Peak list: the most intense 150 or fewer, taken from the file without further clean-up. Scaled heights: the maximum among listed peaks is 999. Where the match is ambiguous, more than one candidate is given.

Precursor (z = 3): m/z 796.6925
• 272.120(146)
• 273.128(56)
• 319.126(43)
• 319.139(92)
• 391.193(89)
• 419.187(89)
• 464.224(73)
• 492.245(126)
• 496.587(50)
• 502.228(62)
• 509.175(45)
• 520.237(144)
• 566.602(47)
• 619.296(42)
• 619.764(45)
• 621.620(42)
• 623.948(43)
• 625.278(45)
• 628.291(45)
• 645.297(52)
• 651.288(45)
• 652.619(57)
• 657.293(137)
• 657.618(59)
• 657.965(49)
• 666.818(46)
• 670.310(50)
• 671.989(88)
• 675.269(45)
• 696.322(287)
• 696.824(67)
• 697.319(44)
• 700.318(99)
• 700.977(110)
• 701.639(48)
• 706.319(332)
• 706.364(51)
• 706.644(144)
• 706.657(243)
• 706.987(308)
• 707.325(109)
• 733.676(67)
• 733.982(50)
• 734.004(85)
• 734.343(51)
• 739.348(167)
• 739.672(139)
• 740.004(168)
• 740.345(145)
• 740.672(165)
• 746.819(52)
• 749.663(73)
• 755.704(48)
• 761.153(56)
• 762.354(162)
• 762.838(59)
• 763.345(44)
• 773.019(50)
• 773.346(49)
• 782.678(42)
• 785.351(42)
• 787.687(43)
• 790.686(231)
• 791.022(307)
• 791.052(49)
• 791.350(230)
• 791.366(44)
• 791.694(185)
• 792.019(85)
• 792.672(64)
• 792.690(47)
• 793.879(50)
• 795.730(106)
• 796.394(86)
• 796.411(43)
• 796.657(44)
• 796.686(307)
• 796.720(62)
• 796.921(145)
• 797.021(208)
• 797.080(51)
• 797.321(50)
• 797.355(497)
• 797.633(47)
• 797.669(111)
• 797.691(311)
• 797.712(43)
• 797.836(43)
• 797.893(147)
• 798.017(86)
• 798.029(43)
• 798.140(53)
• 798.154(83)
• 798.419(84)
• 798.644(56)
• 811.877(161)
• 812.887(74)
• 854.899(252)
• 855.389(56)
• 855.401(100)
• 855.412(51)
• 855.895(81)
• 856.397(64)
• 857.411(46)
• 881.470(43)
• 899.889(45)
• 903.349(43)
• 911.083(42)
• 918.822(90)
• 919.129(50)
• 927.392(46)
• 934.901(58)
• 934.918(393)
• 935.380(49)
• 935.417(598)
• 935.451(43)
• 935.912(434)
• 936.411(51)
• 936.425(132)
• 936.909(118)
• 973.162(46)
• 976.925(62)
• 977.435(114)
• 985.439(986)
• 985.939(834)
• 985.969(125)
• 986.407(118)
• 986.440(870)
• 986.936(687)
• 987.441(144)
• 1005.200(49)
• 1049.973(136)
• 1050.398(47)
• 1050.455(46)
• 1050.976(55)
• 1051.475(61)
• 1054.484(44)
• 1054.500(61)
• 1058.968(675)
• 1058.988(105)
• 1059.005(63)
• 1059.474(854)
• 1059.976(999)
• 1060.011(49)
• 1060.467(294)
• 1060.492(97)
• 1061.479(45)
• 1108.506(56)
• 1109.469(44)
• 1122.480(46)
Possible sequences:
  GDVFTC[+57.0215]SVMHE[+14.0157]ALHNHYTQK - 30%
  none of these - 70%
Peak labels: b3 at 272.120; a4 at 391.193; b4 at 419.187; y7^2+ at 464.224; b5-H2O at 502.228; b5 at 520.237; y10-NH3^2+ at 619.296; y17^3+ at 706.319; y17^3+ iso1 at 706.657; y17^3+ iso2 at 706.987; y17^3+ iso3 at 707.325; parent-H2O^3+ at 790.686; parent-H2O^3+ iso1 at 791.022; parent-H2O^3+ iso2 at 791.350; parent^3+ at 796.686; parent^3+ iso1 at 797.021; parent^3+ iso2 at 797.355; parent^3+ iso3 at 797.691; y14^2+ at 854.899; y14^2+ iso1 at 855.401; y14^2+ iso2 at 855.895; y14^2+ iso3 at 856.397; y15^2+ at 934.918; y15^2+ iso1 at 935.417; y15^2+ iso2 at 935.912; y15^2+ iso3 at 936.411; y16-NH3^2+ at 976.925; y16-NH3^2+ iso1 at 977.435; y16^2+ at 985.439; y16^2+ iso1 at 985.939; y16^2+ iso2 at 986.440; y16^2+ iso3 at 986.936; y17-H2O^2+ at 1049.973; y17-NH3^2+ at 1050.455; y17^2+ at 1058.988; y18^2+ at 1108.506

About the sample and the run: This one is from Candidatus Lokiarchaeum ossiferum. Sample conditions: material: formaldehyde-crosslinked cell lysate; treatment: anti-Lokiactin antibody pull-down; extract: immunoprecipitation, on-bead digest. The proteins had been digested by trypsin. Analysis was carried out on timsTOF HT.